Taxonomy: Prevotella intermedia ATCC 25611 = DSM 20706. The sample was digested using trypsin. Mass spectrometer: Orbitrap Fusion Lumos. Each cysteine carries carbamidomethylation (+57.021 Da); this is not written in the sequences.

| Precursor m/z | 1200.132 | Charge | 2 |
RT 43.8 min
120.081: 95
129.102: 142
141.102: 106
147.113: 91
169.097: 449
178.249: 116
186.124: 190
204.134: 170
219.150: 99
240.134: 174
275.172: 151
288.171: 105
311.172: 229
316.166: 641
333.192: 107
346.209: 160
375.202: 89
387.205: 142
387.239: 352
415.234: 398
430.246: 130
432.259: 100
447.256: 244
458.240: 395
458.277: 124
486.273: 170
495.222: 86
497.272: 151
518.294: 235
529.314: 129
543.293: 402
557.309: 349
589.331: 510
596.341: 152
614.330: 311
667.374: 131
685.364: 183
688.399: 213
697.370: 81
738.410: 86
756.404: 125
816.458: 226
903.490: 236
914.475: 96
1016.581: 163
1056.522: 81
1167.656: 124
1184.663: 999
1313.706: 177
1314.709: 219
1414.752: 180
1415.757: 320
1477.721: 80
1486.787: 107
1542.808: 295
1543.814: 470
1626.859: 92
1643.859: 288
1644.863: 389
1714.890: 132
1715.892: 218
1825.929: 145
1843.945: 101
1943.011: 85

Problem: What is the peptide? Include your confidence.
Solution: AAPAFVQATGATEPALSGAVAATAAGK
How sure: near certain, 98%
Alternatives: none

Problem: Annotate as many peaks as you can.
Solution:
y(1) 147.113
y(2) 204.134
y(3) 275.172
y(4) 346.209
y(5) 447.256
y(6) 518.294
y(7) 589.331
y(8) 688.399
y(10) 816.458
y(11) 903.490
y(12) 1016.581
y(14) 1184.663
y(15) 1313.706
y(16) 1414.752
y(18) 1542.808
y(19) 1643.859
y(20) 1714.890
b(3) 240.134
b(4) 311.172
b(5) 458.240
b(6) 557.309
b(7) 685.364
b(8) 756.404
b(10) 914.475
y(1)-H2O 129.102
y(2)-H2O 186.124
y(21)-NH3 1825.929
a(5) 430.246
a(6) 529.314
int(AP-CO) 141.102
int(AP) 169.097
int(PAF) 316.166
int(FVQ) 375.202
int(APAF) 387.205
int(PAFV) 415.234
int(PALSGA) 497.272
int(PAFVQ) 543.293
int(PAFVQA) 614.330
imm F 120.081
y(15) isotope 1314.709
y(18) isotope 1543.814
y(19) isotope 1644.863
y(20) isotope 1715.892

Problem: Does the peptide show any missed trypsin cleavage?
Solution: None present.

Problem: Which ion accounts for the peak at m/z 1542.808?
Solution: Peak m/z 1542.808 -> y(18): the last 18 residues (GATEPALSGAVAATAAGK), charge 1+.